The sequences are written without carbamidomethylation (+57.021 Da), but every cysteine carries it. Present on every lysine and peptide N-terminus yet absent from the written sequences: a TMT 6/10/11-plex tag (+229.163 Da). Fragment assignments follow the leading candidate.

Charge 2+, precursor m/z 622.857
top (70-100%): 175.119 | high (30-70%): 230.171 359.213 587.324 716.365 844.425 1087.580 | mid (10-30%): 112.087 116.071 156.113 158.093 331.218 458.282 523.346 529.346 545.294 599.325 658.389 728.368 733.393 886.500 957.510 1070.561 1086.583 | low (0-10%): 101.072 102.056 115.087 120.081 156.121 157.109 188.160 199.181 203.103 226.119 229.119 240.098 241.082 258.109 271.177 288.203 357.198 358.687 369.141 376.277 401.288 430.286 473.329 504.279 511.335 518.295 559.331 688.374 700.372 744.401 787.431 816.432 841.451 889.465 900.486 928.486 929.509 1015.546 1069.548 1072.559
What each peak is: y1 (175.119), y2 (288.203), y3 (401.288), y4 (529.346), y5 (658.389), y6 (787.431), y7 (886.500), b1 (359.213), b2 (458.282), b3 (587.324), b4 (716.365), b5 (844.425), b6 (957.510), y1-H2O (157.109), y1-NH3 (158.093), y2-NH3 (271.177), y4-H2O (511.335), a1 (331.218), a2 (430.286), a3 (559.331), a4 (688.374), a5 (816.432), a6 (929.509), internal VE (229.119), internal EQ-H2O (240.098), internal EQ (258.109), imm. Q (101.072), imm. E (102.056), imm. R-NH3 (112.087), whole tag (230.171)
Best candidate: EVEEQLIR
Certainty: 99%
Close rivals: n/a
Monoisotopic mass: 1243.6975 Da; Share of listed intensity explained: 67%; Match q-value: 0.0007; Source protein: Chondroitin sulfate proteoglycan 4 (Cspg4, Q8VHY0); Taxon: Mus musculus; Neutral mass: 1243.699 Da

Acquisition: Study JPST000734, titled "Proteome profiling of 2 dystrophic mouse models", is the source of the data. The sample was obtained from Mus musculus. Experimental condition: strain: C57BL/6 background; material: tibialis anterior muscle; health: mixed: healthy and Duchenne muscular dystrophy models; time: 16 weeks of age; multiplexed genotypes: wild type, mdx, mdx52 (3 mice each); fraction: IEF fraction 30. Proteins were cut into peptides with trypsin. Spectra were acquired by HCD fragmentation; the instrument was Q Exactive.